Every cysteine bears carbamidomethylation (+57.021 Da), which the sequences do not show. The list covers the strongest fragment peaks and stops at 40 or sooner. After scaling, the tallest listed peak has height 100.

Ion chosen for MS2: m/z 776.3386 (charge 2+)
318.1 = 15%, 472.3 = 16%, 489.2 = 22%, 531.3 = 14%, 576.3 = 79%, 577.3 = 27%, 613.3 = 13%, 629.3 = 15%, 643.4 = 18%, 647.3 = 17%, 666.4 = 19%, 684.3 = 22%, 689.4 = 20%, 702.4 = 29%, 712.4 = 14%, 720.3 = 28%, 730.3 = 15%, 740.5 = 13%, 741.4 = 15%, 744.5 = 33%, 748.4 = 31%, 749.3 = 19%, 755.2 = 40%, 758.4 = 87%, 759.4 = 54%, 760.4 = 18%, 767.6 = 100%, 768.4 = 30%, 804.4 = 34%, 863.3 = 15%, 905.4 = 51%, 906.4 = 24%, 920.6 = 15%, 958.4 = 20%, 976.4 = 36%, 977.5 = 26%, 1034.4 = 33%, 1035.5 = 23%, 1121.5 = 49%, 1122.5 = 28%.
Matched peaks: 318.1 b(3), 472.3 y(4)-NH3, 489.2 y(4), 576.3 y(5), 577.3 y(5) M+1, 629.3 b(6)-H2O, 647.3 b(6), 689.4 y(6), 730.3 b(7)-H2O, 748.4 b(7), 749.3 b(7) M+1, 767.6 precursor-H2O 2+, 804.4 y(7), 863.3 b(8), 905.4 y(8), 906.4 y(8) M+1, 958.4 b(9)-H2O, 976.4 b(9), 977.5 b(9) M+1, 1034.4 y(9), 1035.5 y(9) M+1, 1121.5 y(10), 1122.5 y(10) M+1
Sequence: SDDLSETDISNEAR (very likely)
PTMs: none | Elemental formula: C60H98N18O30 | Monoisotopic mass: 1550.6696 Da | Precursor error: -4.5 ppm | Intensity explained: 61% | Backbone bonds with an ion: 8 of 13 | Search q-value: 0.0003 | Peptide ends: one end was not made by the enzyme

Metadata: The sample: run type: standard; material: synthetic tryptic peptide pool. Peptides were fragmented with CID and the spectra were recorded on Orbitrap Fusion ETD. Fragment tolerance: 0.5 m/z. Sample: chemically synthesised peptides.